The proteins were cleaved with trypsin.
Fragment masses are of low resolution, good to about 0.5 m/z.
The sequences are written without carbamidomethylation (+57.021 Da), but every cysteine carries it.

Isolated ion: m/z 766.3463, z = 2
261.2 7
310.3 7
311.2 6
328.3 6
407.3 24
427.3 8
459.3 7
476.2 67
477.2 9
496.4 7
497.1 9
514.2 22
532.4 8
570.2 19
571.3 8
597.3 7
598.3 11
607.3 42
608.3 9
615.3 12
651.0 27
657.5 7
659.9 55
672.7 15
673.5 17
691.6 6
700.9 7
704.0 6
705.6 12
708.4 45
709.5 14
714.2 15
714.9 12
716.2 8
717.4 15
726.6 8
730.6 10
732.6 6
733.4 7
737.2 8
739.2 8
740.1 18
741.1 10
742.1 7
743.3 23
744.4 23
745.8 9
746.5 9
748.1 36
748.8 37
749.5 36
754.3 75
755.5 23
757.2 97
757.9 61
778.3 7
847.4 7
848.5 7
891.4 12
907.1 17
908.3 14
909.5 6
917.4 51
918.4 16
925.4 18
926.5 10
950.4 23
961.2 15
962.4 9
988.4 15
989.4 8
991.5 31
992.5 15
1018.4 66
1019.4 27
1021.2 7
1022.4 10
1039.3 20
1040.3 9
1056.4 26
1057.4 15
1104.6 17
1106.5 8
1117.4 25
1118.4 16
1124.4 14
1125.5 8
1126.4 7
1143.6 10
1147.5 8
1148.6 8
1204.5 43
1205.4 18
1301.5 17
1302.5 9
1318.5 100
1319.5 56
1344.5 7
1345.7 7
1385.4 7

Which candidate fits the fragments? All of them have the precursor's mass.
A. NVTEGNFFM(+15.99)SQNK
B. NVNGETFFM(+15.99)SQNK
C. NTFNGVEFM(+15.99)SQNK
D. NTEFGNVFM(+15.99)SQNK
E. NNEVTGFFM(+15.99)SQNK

(B)

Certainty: almost certain, 99%
Fragment matches:
- y2, 261.2
- y4, 476.2
- y4 13C, 477.2
- b5-NH3, 497.1
- b5, 514.2
- b6-H2O, 597.3
- b6, 615.3
- y11^2, 659.9
- parent-H2O^2, 757.2
- b8-H2O, 891.4
- y7, 917.4
- y7 13C, 918.4
- y8, 1018.4
- y8 13C, 1019.4
- b9-NH3, 1039.3
- b9-NH3 13C, 1040.3
- b9, 1056.4
- b9 13C, 1057.4
- b10, 1143.6
- y9, 1147.5
- y10, 1204.5
- y10 13C, 1205.4
- y11-NH3, 1301.5
- y11-NH3 13C, 1302.5
- y11, 1318.5
- y11 13C, 1319.5
- b12, 1385.4